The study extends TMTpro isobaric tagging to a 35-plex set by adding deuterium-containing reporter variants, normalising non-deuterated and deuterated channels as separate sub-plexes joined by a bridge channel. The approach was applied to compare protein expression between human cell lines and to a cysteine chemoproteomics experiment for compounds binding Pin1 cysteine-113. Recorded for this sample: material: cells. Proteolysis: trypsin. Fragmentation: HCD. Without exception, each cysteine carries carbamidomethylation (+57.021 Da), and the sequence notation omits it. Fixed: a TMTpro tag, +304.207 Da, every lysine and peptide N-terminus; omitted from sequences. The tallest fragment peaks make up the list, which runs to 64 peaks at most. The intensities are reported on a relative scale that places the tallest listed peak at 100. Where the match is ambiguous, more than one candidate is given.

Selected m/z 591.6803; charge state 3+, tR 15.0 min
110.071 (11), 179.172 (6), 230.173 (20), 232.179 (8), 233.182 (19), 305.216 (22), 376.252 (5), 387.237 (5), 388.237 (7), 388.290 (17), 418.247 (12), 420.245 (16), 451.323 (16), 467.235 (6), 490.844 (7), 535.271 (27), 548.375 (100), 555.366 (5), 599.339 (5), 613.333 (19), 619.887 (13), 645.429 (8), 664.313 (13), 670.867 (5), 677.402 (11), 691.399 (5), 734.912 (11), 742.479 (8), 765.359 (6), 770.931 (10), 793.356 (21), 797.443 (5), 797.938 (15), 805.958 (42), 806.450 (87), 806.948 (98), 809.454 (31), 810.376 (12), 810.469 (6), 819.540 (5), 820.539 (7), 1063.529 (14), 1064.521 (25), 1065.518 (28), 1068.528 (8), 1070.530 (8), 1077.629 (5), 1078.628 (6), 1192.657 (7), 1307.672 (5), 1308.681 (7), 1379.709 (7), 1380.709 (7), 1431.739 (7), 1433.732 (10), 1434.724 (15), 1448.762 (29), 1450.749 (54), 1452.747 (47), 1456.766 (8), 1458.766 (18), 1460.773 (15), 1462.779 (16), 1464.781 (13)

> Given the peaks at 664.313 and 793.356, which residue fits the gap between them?
Spacing 129.043 -> glutamate (E), residue mass 129.043.

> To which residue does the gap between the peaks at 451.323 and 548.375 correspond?
Observed difference: 97.052. Matching residue: proline (P). Residue mass: 97.053.

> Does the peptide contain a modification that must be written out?
Nope.

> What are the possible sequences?
DDEEKPK, 99%

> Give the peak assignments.
451.323 = y1+ | 548.375 = y2+ | 490.844 = y3++ | 555.366 = y4++ | 619.887 = y5++ | 677.402 = y6++ | 420.245 = b1+ | 535.271 = b2+ | 664.313 = b3+ | 793.356 = b4+ | 613.333 = b5++ | 765.359 = a4+ | 691.399 = int. EEK | 305.216 = intact tag

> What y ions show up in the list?
y1, y2, y3, y4, y5 and y6.

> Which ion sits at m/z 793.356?
The ion b4+ gives the peak at m/z 793.356; it corresponds to the first 4 residues (DDEE), charge 1+.

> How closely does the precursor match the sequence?
Theoretical m/z = 591.6785, thus error = +3.0 ppm.

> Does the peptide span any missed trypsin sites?
None.